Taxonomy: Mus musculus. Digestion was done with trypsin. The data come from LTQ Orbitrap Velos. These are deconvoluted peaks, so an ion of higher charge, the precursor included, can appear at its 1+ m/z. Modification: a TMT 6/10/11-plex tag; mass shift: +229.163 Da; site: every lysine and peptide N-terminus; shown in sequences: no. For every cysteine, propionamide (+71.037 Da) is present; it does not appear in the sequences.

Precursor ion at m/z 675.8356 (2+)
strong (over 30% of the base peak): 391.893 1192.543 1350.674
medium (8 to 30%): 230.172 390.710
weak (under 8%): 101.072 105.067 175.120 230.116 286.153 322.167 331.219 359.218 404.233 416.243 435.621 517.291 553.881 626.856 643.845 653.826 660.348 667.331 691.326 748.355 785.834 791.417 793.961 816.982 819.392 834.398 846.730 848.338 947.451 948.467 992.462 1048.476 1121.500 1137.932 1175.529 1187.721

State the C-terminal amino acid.
R (arginine).

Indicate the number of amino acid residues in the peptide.
10 residues.

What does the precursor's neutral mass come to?
Taking the proton mass 1.00728 off the m/z and then multiplying by 2 gives 1349.657 Da.

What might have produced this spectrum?
EGTCGAQTQR (confidence 99%)

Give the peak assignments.
101.07 = immonium Q; 175.12 = y1; 230.17 = intact tag; 286.15 = y2-NH3; 322.17 = y6-NH3²⁺; 331.22 = a1; 359.22 = b1; 404.23 = y3; 416.24 = b2; 517.29 = b3; 660.35 = y6; 667.33 = prec-NH3²⁺; 691.33 = b4; 748.36 = b5; 819.39 = b6; 834.40 = y7; 947.45 = b7; 992.46 = y9; 1350.67 = prec

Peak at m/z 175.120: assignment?
m/z 175.120 is labelled y1, which refers to the last residue (R), charge 1+.

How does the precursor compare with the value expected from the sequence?
Compared with the calculated m/z (675.8353), the error amounts to +0.4 ppm.